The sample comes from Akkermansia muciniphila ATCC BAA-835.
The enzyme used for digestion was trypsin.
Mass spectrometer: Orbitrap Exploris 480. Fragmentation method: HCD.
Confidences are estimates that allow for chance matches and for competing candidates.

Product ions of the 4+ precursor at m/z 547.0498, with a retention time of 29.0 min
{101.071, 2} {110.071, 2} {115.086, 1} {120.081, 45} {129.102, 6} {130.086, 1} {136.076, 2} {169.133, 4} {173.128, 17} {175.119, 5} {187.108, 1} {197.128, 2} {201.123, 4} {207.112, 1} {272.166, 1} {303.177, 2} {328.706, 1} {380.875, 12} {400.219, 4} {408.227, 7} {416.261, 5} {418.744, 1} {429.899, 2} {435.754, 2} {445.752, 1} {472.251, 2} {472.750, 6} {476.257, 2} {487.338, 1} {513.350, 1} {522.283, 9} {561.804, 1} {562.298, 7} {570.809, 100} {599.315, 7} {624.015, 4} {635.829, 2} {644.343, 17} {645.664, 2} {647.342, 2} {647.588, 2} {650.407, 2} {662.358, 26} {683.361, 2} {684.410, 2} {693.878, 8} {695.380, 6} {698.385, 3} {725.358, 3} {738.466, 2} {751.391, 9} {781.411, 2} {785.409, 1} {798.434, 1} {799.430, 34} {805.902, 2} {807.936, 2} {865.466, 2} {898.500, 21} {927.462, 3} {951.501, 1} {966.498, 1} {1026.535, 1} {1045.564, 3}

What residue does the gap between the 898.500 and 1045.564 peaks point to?
The peaks are 147.064 apart, matching phenylalanine (F) with residue mass 147.068.

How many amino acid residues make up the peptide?
The peptide is 18 residues long.

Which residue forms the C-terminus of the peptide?
Arginine [R].

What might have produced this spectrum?
TVDRVLDVFPVEQRDQIR - confident, 99%

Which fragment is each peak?
175.119 y1; 416.261 y3; 408.227 y6++; 472.750 y7++; 522.283 y8++; 570.809 y9++; 380.875 y9+++; 644.343 y10++; 429.899 y10+++; 693.878 y11++; 751.391 y12++; 807.936 y13++; 624.015 y15+++; 662.358 y16+++; 695.380 y17+++; 201.123 b2; 472.251 b4; 684.410 b6; 799.430 b7; 400.219 b7++; 898.500 b8; 1045.564 b9; 927.462 y7-NH3; 1026.535 y8-NH3; 561.804 y9-H2O++; 562.298 y9-NH3++; 635.829 y10-NH3++; 173.128 a2; 169.133 internal PV-CO; 197.128 internal PV; 725.358 internal PVEQRD; 101.071 immonium Q; 120.081 immonium F

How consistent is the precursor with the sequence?
Error in ppm: +2.3 (calculated m/z 547.0486).